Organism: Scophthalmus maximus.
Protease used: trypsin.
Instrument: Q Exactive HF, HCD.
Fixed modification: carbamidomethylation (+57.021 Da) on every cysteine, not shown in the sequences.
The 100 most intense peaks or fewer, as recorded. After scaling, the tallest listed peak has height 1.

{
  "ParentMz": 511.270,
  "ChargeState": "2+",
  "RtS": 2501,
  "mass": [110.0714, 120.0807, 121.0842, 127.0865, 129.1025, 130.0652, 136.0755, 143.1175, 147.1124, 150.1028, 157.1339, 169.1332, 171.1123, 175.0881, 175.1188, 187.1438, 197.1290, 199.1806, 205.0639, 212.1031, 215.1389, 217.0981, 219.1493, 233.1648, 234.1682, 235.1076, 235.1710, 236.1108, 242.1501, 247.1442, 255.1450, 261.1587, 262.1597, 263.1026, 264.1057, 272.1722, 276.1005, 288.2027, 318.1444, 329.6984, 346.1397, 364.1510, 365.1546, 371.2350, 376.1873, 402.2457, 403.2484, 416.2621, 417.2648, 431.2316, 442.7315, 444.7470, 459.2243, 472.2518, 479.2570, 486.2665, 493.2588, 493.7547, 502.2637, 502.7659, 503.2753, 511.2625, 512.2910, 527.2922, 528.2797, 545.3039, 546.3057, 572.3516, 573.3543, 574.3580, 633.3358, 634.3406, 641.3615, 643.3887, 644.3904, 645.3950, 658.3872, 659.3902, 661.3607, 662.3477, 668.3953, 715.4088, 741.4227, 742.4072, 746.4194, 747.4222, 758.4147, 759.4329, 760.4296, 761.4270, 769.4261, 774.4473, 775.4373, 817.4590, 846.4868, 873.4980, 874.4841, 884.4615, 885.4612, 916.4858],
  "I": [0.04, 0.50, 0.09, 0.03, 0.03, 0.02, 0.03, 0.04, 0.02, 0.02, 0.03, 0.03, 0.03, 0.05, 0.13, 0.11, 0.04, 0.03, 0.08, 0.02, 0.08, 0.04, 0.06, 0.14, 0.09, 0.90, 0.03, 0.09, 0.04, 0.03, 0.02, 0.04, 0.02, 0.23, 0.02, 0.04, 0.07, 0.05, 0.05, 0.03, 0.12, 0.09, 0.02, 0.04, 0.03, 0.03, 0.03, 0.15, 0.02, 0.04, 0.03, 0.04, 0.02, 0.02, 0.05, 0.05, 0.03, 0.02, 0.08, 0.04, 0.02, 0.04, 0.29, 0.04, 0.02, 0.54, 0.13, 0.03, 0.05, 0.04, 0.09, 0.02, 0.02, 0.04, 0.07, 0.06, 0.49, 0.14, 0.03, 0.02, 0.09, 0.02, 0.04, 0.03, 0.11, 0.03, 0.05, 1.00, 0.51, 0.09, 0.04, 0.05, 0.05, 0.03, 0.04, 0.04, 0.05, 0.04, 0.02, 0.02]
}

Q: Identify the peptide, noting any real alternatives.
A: DFTLEQLR
Probability: 99%

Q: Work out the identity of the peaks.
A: imm. F 120.0807, imm. F M+1 121.0842, y1 175.1188, internal TL-CO 187.1438, internal TL-H2O 197.1290, internal TL 215.1389, a2 235.1076, a2 M+1 236.1108, internal QL 242.1501, b2 263.1026, b2 M+1 264.1057, y2 288.2027, y5++ 329.6984, b3-H2O 346.1397, b3 364.1510, b3 M+1 365.1546, y3 416.2621, y3 M+1 417.2648, y7-H2O++ 444.7470, b4-H2O 459.2243, prec-H2O++ 502.2637, prec-H2O++ M+1 502.7659, y4-H2O 527.2922, y4-NH3 528.2797, y4 545.3039, y4 M+1 546.3057, y5-NH3 641.3615, y5 658.3872, y5 M+1 659.3902, y6-H2O 741.4227, y6-NH3 742.4072, y6 759.4329, y6 M+1 760.4296, y6 M+2 761.4270
Likely co-fragmented peptide: FLDAGIGIGR, charge 2, m/z 509.79; its peaks: b2 261.1587, b3 376.1873, y4 402.2457, y6 572.3516, y7 643.3887, y8 758.4147